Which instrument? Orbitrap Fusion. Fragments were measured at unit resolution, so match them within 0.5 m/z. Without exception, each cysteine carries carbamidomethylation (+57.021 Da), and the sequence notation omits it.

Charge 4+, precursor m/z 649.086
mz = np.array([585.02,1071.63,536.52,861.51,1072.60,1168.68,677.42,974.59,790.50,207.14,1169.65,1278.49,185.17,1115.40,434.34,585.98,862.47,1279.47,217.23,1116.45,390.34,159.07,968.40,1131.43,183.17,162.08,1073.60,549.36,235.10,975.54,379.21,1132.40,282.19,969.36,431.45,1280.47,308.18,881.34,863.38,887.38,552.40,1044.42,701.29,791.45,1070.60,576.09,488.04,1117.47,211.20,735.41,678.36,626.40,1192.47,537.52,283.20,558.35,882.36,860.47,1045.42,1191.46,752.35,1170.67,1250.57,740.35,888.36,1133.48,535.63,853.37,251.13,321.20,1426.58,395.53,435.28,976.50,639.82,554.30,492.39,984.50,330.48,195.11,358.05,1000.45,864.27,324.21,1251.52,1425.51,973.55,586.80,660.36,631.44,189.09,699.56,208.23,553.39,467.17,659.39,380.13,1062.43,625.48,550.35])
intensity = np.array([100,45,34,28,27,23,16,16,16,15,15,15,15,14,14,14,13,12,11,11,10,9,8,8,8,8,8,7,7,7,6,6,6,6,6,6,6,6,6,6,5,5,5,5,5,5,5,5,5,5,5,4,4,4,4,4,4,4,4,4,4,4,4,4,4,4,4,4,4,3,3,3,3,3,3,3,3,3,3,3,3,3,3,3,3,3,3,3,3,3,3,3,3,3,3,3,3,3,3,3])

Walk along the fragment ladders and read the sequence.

With a charge of 4+, the precursor at m/z 649.086 amounts to 2592.315 Da as a neutral molecule.

y series (read from the C-terminus; start 19.018, water plus a proton):
y(n) 185.17: +166.15 = a gap of unknown composition
y(n) 321.20: +136.03 = a gap of unknown composition
y(n) 434.34: +113.14 = L/I
y(n) 549.36: +115.02 = D
y(n) 677.42: +128.06 = K/Q
y(n) 790.50: +113.08 = L/I
y(n) 861.51: +71.01 = A
y(n) 974.59: +113.08 = L/I
y(n) 1071.63: +97.04 = P
y(n) 1168.68: +97.05 = P
Delta (MH+ - last y): 1424.64 = a gap of unknown composition

b series, reading in from the N-terminus, initial value a proton (1.007):
b2 235.10: +234.09 = a gap that could be A + Y, or F + S, or H + P, or M(+15.99) + S
b(n) 701.29: +466.19 = a gap of unknown composition
b(n) 887.38: +186.09 = W
b(n) 1000.45: +113.07 = L/I
b(n) 1115.40: +114.95 = D
b(n) 1278.49: +163.09 = Y
b(n) 1425.51: +147.02 = F

These singly charged ions give only part of the sequence: [gap 234.09][gap 466.19]WLDYFPPLAL(K/Q)DL[gap 136.03][gap 166.15]. Each L may be isoleucine.

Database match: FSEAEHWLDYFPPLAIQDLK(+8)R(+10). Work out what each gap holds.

The gap of 234.09 is FS, calculated 234.100.
The gap of 466.19 is EAEH, calculated 466.181.
The gap of 136.03 is K(+8), calculated 136.109.
The gap of 166.15 is R(+10), calculated 166.109.
Calculated mass 2592.313 Da; observed 2592.315 Da.

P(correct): 0.99
Fragment ions:
585.02: y10(2+)
1071.63: y9
536.52: y9(2+)
861.51: y7
1072.60: y9+i
1168.68: y10
677.42: y5
974.59: y8
790.50: y6
207.14: a2
1169.65: y10+i
1278.49: b10
185.17: y1
1115.40: b9
434.34: y3
862.47: y7+i
1279.47: b10+i
1116.45: b9+i
390.34: y10(3+)
159.07: imm. W
549.36: y4
235.10: b2
975.54: y8+i
887.38: b7
701.29: b6
791.45: y6+i
678.36: y5+i
888.36: b7+i
321.20: y2
639.82: b10(2+)
1000.45: b8
1425.51: b11
660.36: y5-NH3
659.39: y5-H2O
550.35: y4+i